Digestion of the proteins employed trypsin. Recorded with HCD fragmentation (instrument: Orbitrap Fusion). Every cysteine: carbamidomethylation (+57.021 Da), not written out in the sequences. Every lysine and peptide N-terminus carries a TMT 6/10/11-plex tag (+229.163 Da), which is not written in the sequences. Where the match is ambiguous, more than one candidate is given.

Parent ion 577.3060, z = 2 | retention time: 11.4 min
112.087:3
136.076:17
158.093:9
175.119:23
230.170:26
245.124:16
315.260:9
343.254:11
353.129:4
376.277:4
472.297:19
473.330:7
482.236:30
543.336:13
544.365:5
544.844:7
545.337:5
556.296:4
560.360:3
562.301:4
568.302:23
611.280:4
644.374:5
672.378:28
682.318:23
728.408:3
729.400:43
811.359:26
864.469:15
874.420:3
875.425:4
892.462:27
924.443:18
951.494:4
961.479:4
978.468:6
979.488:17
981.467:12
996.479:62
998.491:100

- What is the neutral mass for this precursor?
  It comes to 1152.597 Da, via (m/z − 1.00728) × 2.

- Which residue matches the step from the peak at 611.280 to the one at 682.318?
  The residue matching the gap of 71.038 is alanine (A), residue mass 71.037.

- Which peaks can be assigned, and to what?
  y1 +R at 175.119; y4 +GYS at 482.236; y5 +E at 611.280; y6 +A at 682.318; y7 +E at 811.359; b1 +L at 343.254; b2 +E at 472.297; b3 +A at 543.336; b4 +E at 672.378; b5 +G at 729.400; b6 +Y at 892.462; b7 +S at 979.488; y1-NH3 at 158.093; y2-NH3 at 245.124; b7-H2O at 961.479; a1 at 315.260; a6 at 864.469; a7 at 951.494; precursor-H2O(2+) at 568.302; imm(R-NH3) at 112.087; imm(Y) at 136.076; intact tag at 230.170

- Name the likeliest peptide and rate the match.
  LEAEGYSR, almost certain

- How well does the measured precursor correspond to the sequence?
  m/z calculated: 577.3062. Resulting error: -0.3 ppm.

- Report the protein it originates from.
  Cytoplasmic dynein 2 heavy chain 1 (DHC1B, Q9SMH5), residues 785 to 792 (other genes whose proteins hold it: 1).

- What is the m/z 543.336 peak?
  m/z 543.336 = b3; the first 3 residues (LEA), charge 1+.

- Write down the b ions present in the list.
  b1, b2, b3, b4, b5, b6 and b7.